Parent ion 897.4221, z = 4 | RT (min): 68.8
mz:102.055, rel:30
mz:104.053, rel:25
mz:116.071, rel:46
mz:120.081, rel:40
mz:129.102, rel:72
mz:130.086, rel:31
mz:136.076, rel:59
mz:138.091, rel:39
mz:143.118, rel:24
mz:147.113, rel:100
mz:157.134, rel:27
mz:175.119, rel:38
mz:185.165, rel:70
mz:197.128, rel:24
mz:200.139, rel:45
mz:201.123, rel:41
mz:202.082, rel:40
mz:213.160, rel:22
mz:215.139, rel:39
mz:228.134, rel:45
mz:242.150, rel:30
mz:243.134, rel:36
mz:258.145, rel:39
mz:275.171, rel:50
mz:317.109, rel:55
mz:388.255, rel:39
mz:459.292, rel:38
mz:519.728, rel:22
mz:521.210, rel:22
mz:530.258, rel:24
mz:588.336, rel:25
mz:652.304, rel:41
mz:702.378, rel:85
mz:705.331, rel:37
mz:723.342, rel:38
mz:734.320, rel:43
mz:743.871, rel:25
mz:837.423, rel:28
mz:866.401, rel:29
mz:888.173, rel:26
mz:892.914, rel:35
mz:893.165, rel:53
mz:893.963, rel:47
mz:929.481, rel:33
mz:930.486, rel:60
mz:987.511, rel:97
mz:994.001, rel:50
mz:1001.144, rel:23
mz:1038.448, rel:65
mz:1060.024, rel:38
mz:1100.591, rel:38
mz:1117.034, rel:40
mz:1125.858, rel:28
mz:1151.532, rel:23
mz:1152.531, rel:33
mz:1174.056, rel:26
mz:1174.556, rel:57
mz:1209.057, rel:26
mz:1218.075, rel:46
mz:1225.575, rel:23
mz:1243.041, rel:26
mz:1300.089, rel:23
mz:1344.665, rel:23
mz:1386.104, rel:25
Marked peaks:
m/z 147.11: y1 +K
m/z 275.17: y2 +Q
m/z 138.09: y2^2
m/z 388.26: y3 +L
m/z 459.29: y4 +A
m/z 588.34: y5 +E
m/z 702.38: y6 +N
m/z 930.49: y8 +DL
m/z 987.51: y9 +G
m/z 1100.59: y10 +L
m/z 1344.67: y12 +DE
m/z 837.42: y15^2 +NSK
m/z 893.96: y16^2 +L
m/z 929.48: y17^2 +A
m/z 994.00: y18^2 +E
m/z 1225.58: y22^2
m/z 652.30: b6
m/z 723.34: b7 +A
m/z 129.10: y1-18
m/z 130.09: y1-17
m/z 258.15: y2-17
m/z 521.21: b5-18
m/z 705.33: b7-18
m/z 102.06: a1
m/z 892.91: p-18^4
m/z 893.17: p-17^4
m/z 200.14: int. LN-28
m/z 201.12: int. LS
m/z 202.08: int. SN
m/z 215.14: int. EL-28
m/z 228.13: int. LN
m/z 242.15: int. LQ
m/z 243.13: int. EL
m/z 317.11: int. SND
m/z 104.05: immonium M
Peptide call: ESANHIAEGDLSNDM[Oxidation]EALNSKDELGDLNEALQK [90%]
Modified residues: oxidation on M15; Mass error: +6.0 ppm; Share of listed intensity explained: 60%; Bonds covered: 17 of 32; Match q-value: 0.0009; Protein match: Putative sensory transducer protein YvaQ (yvaQ, O32239); Location: 219-251; Stretches of unproven order: E1-I6, E8-L11, S12-M15, N19-K21, D22-E23, D26-L27

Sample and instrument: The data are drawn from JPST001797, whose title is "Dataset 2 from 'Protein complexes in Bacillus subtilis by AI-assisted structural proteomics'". The sample was prepared from Bacillus subtilis subsp. subtilis str. 168. Conditions of this sample: strain: 168; material: cell debris (insoluble fraction); treatment: in-cell crosslinking with DSSO; fraction: SCX 7, SEC 7. Proteolysis was carried out with trypsin. Recorded on Q Exactive HF.